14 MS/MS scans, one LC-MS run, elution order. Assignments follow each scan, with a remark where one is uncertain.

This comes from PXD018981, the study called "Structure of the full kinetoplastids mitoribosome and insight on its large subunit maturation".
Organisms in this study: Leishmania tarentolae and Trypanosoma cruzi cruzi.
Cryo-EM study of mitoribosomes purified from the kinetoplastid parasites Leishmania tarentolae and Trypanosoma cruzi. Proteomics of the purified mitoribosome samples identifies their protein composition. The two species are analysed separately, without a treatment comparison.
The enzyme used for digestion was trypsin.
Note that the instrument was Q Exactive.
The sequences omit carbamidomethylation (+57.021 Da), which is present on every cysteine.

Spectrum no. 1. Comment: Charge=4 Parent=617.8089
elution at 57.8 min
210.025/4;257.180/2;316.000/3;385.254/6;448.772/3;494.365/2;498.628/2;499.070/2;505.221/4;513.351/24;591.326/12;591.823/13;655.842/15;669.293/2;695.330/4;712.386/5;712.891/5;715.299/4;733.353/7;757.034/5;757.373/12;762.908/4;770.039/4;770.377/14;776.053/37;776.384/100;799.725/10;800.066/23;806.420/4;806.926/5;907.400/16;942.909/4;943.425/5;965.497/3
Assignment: AAGGGREEESTLEGERNPDLRPK
Certainty: 0.90
Modified residues: none
Mass error: +0.5 ppm
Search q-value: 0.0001
Precursor neutral mass: 2467.206 Da
Peaks accounted for: 513.351 y4 | 257.180 y4++ | 591.326 y10++ | 655.842 y11++ | 712.386 y12++ | 762.908 y13++ | 806.420 y14++ | 757.034 y20+++ | 776.053 y21+++ | 799.725 y22+++ | 591.823 y10++ isotope | 712.891 y12++ isotope | 757.373 y20+++ isotope | 776.384 y21+++ isotope | 800.066 y22+++ isotope | 806.926 y14++ isotope

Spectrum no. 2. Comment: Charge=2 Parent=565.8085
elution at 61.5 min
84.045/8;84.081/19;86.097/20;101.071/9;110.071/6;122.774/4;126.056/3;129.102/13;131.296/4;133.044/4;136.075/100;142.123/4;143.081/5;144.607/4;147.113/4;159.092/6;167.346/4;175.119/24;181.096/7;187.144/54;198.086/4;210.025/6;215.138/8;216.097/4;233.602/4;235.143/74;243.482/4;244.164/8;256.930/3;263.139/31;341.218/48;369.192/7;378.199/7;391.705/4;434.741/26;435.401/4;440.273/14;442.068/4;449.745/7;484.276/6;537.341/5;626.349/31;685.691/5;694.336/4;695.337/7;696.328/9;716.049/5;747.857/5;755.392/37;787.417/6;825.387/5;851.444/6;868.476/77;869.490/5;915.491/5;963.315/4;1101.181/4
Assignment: YVLEWHKR
Certainty: 0.99
Modified residues: none
Mass error: -0.7 ppm
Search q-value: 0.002
Precursor neutral mass: 1129.602 Da
Peaks accounted for: 175.119 y1 | 440.273 y3 | 626.349 y4 | 755.392 y5 | 378.199 y5++ | 868.476 y6 | 434.741 y6++ | 484.276 y7++ | 263.139 b2 | 369.192 y5-H2O++ | 851.444 y6-NH3 | 235.143 a2 | 84.045 imm(E-H2O) | 84.081 imm(K-NH3) | 86.097 imm(L/I) | 110.071 imm(H) | 136.075 imm(Y) | 159.092 imm(W)

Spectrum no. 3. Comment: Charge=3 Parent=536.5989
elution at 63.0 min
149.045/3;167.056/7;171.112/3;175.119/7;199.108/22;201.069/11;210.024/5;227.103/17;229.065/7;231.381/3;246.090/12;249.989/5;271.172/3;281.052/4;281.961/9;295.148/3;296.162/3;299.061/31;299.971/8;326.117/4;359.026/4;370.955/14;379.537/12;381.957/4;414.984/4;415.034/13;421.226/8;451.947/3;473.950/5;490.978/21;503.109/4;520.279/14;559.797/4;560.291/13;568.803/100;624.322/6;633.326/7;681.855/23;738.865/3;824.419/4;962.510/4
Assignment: MNPEPPTPGMPQRR
Certainty: 0.99
Modified residues: none
Mass error: +2.5 ppm
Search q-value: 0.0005
Precursor neutral mass: 1606.775 Da
Peaks accounted for: 175.119 y1 | 421.226 y7++ | 520.279 y9++ | 568.803 y10++ | 633.326 y11++ | 681.855 y12++ | 738.865 y13++ | 246.090 b2 | 824.419 y7-NH3 | 559.797 y10-H2O++ | 560.291 y10-NH3++ | 624.322 y11-H2O++ | 229.065 b2-NH3 | 326.117 b3-NH3 | 171.112 internal PT-CO | 199.108 internal PT | 227.103 internal PE | 296.162 internal PPT

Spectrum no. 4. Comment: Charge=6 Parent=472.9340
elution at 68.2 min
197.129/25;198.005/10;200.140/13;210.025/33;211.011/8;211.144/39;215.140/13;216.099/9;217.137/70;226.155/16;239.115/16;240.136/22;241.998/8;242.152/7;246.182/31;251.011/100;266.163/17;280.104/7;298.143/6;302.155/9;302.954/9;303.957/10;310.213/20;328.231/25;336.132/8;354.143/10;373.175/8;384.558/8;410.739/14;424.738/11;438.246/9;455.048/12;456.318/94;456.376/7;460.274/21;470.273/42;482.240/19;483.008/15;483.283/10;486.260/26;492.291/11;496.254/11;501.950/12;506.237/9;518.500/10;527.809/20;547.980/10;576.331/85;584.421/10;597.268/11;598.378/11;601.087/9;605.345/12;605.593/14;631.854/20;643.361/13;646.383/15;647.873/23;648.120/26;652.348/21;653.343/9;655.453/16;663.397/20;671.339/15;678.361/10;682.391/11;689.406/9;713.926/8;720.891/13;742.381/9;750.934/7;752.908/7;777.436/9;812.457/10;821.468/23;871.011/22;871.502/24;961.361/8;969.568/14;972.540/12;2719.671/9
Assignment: IMGLDTHKPVVSQTPKKDSDAKPLVK
Certainty: 0.90
Modified residues: none
Mass error: +0.9 ppm
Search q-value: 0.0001
Precursor neutral mass: 2831.560 Da
Peaks accounted for: 246.182 y2 | 456.318 y4 | 584.421 y5 | 655.453 y6 | 328.231 y6++ | 972.540 y9 | 663.397 y12++ | 713.926 y13++ | 821.468 y15++ | 547.980 y15+++ | 871.011 y16++ | 646.383 y18+++ | 302.155 b3 | 812.457 y15-H2O++ | 217.137 a2 | 310.213 internal PLV | 336.132 internal DTH-H2O | 354.143 internal DTH | 482.240 internal DTHK | 671.339 internal PKKDSD

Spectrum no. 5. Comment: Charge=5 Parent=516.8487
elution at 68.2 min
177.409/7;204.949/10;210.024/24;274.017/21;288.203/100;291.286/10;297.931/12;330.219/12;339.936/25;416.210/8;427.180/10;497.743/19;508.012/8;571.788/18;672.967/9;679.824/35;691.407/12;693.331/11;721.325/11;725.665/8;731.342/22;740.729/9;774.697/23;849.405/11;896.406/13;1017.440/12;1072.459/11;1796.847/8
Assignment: MKENATRYPMSEHRPGEYDIR
Certainty: 0.90
Modified residues: none
Mass error: +2.4 ppm
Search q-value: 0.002
Precursor neutral mass: 2579.207 Da
Peaks accounted for: 288.203 y2 | 849.405 y7 | 571.788 y9++ | 679.824 y11++ | 693.331 y17+++ | 731.342 y18+++ | 416.210 b7++ | 497.743 b8++

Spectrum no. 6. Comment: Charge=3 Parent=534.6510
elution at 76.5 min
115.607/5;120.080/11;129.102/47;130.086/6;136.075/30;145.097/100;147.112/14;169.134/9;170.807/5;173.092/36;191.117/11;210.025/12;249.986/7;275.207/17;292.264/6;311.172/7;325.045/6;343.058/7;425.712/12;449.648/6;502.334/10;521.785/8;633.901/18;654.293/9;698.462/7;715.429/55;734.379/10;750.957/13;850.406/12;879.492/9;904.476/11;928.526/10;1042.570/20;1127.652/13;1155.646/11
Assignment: TAYLREIGPVNIKK
Certainty: 0.99
Modified residues: none
Mass error: +0.7 ppm
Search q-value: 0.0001
Precursor neutral mass: 1600.931 Da
Peaks accounted for: 147.112 y1 | 275.207 y2 | 502.334 y4 | 698.462 y6 | 633.901 y11++ | 715.429 y12++ | 750.957 y13++ | 173.092 b2 | 734.379 b6 | 904.476 b8 | 129.102 y1-H2O | 130.086 y1-NH3 | 145.097 a2 | 311.172 internal PVN | 136.075 imm(Y)

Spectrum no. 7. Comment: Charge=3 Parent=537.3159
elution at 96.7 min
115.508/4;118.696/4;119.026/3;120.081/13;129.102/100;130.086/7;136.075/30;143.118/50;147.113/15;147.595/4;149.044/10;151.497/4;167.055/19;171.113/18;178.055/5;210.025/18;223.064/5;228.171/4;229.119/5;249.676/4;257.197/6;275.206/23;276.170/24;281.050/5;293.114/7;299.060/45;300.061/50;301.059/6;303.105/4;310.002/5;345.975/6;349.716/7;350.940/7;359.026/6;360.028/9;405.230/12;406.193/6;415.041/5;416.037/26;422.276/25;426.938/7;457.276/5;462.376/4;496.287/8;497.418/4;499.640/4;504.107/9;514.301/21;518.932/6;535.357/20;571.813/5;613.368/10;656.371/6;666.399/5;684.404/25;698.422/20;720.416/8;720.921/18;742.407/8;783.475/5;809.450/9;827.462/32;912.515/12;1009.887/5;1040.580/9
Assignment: AVKGLTGGVEYLFKK
Certainty: 0.99
Modified residues: none
Mass error: +1.2 ppm
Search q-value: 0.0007
Precursor neutral mass: 1608.926 Da
Peaks accounted for: 147.113 y1 | 275.206 y2 | 422.276 y3 | 535.357 y4 | 698.422 y5 | 349.716 y5++ | 827.462 y6 | 1040.580 y9 | 656.371 y12++ | 720.416 y13++ | 171.113 b2 | 684.404 b8 | 783.475 b9 | 912.515 b10 | 129.102 y1-H2O | 130.086 y1-NH3 | 257.197 y2-H2O | 809.450 y6-H2O | 405.230 y6-H2O++ | 666.399 b8-H2O | 143.118 a2 | 228.171 internal VK | 229.119 internal VE | 276.170 internal FK | 293.114 internal EY | 120.081 imm(F) | 136.075 imm(Y)

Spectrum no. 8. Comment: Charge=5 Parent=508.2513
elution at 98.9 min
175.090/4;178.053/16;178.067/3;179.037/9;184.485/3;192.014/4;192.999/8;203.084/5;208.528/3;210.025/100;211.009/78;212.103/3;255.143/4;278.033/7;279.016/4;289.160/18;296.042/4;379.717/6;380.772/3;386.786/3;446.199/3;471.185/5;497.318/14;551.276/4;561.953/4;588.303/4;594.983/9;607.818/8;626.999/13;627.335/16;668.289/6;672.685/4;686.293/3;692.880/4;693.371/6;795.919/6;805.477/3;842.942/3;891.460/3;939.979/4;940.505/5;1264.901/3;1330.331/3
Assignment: GMMAMHPPGKDGLLMPDRVVDNR
Certainty: 0.90
Modified residues: none
Mass error: +1.2 ppm
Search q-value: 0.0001
Precursor neutral mass: 2536.220 Da
Peaks accounted for: 289.160 y2 | 379.717 y6++ | 551.276 y9++ | 607.818 y10++ | 842.942 y15++ | 891.460 y16++ | 626.999 y17+++ | 672.685 y18+++ | 627.335 y17+++ isotope

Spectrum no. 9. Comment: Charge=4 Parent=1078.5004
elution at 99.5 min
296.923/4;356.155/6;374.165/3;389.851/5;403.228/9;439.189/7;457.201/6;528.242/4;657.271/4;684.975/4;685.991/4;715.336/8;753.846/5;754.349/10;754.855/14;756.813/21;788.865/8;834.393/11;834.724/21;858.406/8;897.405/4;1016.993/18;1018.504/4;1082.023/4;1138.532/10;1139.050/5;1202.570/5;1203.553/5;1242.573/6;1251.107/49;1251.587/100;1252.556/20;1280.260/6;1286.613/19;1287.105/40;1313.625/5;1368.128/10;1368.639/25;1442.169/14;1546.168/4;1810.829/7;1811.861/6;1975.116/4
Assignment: GGSATTAEQKQQNQFYAPENQPISMHRNNISYMADVER
Certainty: 0.60
Competing matches: another sequence or form, 0.40
Precursor neutral mass: 4309.972 Da
Peaks accounted for: 403.228 y3 | 1016.993 y17++ | 1202.570 y20++ | 1251.107 y21++ | 834.393 y21+++ | 1286.613 y22++ | 1368.128 y23++ | 374.165 b5 | 715.336 b14++ | 788.865 b15++ | 1810.829 b17 | 1242.573 y21-NH3++ | 356.155 b5-H2O | 457.201 b6-H2O | 528.242 b7-H2O | 897.405 b17-NH3++ | 834.724 y21+++ isotope | 1287.105 y22++ isotope | 1368.639 y23++ isotope

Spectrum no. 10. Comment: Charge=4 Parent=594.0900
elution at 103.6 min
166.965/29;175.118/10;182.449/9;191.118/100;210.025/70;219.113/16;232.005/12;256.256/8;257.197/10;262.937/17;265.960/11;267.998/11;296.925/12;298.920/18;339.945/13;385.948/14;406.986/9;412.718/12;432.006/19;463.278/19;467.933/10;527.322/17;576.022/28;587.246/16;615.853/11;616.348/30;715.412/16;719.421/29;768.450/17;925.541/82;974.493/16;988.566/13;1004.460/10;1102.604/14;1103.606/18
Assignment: AFNSNIRELFKKPLVQNNIK
Certainty: 0.90
Modified residues: none
Mass error: -0.8 ppm
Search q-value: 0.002
Precursor neutral mass: 2372.331 Da
Peaks accounted for: 616.348 y5 | 715.412 y6 | 925.541 y8 | 463.278 y8++ | 527.322 y9++ | 219.113 b2 | 191.118 a2

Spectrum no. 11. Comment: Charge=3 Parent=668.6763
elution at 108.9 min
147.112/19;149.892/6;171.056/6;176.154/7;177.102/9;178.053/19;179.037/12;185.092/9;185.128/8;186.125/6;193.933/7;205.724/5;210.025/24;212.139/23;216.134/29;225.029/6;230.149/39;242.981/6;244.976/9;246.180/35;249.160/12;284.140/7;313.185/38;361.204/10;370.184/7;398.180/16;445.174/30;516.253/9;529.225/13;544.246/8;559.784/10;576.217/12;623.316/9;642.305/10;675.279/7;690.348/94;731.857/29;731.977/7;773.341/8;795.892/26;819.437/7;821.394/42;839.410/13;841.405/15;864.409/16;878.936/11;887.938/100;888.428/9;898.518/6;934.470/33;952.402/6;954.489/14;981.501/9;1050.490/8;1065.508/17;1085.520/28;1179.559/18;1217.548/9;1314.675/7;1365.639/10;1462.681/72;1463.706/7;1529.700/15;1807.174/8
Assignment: TKPSKPWNMLMPTMDVK
Certainty: 0.99
Modified residues: none
Mass error: +1.4 ppm
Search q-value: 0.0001
Precursor neutral mass: 2003.007 Da
Peaks accounted for: 147.112 y1 | 246.180 y2 | 361.204 y3 | 690.348 y6 | 821.394 y7 | 934.470 y8 | 1065.508 y9 | 1179.559 y10 | 1365.639 y11 | 1462.681 y12 | 731.857 y12++ | 795.892 y13++ | 839.410 y14++ | 887.938 y15++ | 230.149 b2 | 1314.675 b11 | 878.936 y15-H2O++ | 212.139 b2-H2O | 185.092 internal PS | 216.134 internal SK | 284.140 internal PW | 313.185 internal KPS | 398.180 internal PWN | 445.174 internal PTMD | 529.225 internal PWNM | 544.246 internal PTMDV | 642.305 internal PWNML | 773.341 internal PWNMLM

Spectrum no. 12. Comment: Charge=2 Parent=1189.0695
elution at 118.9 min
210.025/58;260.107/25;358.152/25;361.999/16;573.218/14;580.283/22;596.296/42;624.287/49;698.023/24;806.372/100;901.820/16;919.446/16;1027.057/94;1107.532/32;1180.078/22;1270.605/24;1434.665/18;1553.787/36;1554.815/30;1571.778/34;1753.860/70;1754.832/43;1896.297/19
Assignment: MQLNHPYTWVSTLPESCVSK
Certainty: 0.90
Modified residues: only the fixed ones
Mass error: +0.1 ppm
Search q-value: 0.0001
Precursor neutral mass: 2376.124 Da
Peaks accounted for: 580.283 y5 | 806.372 y7 | 919.446 y8 | 1107.532 y10 | 1753.860 y15 | 260.107 b2 | 624.287 b5 | 1270.605 b10 | 1571.778 b13 | 1553.787 b13-H2O | 596.296 a5 | 1180.078 precursor-H2O++

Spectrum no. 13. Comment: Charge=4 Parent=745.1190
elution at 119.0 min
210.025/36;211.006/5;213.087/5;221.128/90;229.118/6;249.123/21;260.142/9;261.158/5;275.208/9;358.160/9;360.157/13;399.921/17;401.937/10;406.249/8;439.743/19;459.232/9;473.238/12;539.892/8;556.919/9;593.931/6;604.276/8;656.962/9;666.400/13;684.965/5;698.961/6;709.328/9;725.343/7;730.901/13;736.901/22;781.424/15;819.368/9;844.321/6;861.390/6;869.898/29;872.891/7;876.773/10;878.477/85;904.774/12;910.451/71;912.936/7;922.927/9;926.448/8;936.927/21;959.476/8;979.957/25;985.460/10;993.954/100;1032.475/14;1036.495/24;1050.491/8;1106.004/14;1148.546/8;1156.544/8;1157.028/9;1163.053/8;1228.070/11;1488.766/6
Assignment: TFTGYPMREMRPGYGQNLPDFIMKK
Certainty: 0.90
Modified residues: none
Mass error: +0.7 ppm
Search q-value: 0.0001
Precursor neutral mass: 2976.447 Da
Peaks accounted for: 275.208 y2 | 406.249 y3 | 666.400 y5 | 781.424 y6 | 878.477 y7 | 439.743 y7++ | 876.773 y22+++ | 910.451 y23+++ | 959.476 y24+++ | 249.123 b2 | 872.891 b15++ | 936.927 b16++ | 993.954 b17++ | 1050.491 b18++ | 1156.544 b20++ | 725.343 b12-H2O++ | 221.128 a2 | 213.087 internal PD | 260.142 internal MK | 261.158 internal FI | 360.157 internal PDF | 473.238 internal LPDF | 604.276 internal PDFIM

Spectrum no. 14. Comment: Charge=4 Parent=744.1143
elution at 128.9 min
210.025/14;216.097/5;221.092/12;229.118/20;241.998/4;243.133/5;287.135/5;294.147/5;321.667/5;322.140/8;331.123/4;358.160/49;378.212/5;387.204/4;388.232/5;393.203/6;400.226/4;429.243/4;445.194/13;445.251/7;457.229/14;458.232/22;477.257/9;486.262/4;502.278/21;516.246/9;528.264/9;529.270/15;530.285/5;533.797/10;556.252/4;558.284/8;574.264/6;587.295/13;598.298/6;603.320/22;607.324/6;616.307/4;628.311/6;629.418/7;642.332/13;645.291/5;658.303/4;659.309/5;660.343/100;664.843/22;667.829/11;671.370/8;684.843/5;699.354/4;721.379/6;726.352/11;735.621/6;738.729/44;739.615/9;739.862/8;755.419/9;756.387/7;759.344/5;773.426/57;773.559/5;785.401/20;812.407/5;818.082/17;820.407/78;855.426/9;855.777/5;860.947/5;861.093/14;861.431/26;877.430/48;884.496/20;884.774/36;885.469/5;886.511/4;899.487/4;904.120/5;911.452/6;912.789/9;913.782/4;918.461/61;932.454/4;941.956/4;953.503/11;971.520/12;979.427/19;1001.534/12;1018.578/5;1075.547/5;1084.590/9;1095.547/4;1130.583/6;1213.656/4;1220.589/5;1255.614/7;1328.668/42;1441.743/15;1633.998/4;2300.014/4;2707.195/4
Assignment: GYTAEWRDLKNPMRPPEFPTPWER
Certainty: 0.90
Modified residues: none
Mass error: -3.7 ppm
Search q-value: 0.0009
Precursor neutral mass: 2972.428 Da
Peaks accounted for: 587.295 y4 | 294.147 y4++ | 785.401 y6 | 393.203 y6++ | 932.454 y7 | 1255.614 y10 | 628.311 y10++ | 820.407 y13++ | 877.430 y14++ | 818.082 y19+++ | 861.093 y20+++ | 884.774 y21+++ | 918.461 y22+++ | 221.092 b2 | 322.140 b3 | 979.427 b8 | 1220.589 b10 | 667.829 b11++ | 287.135 y2-NH3 | 659.309 b11-NH3++ | 739.615 precursor-H2O++++ | 739.862 precursor-NH3++++ | 861.431 y20+++ isotope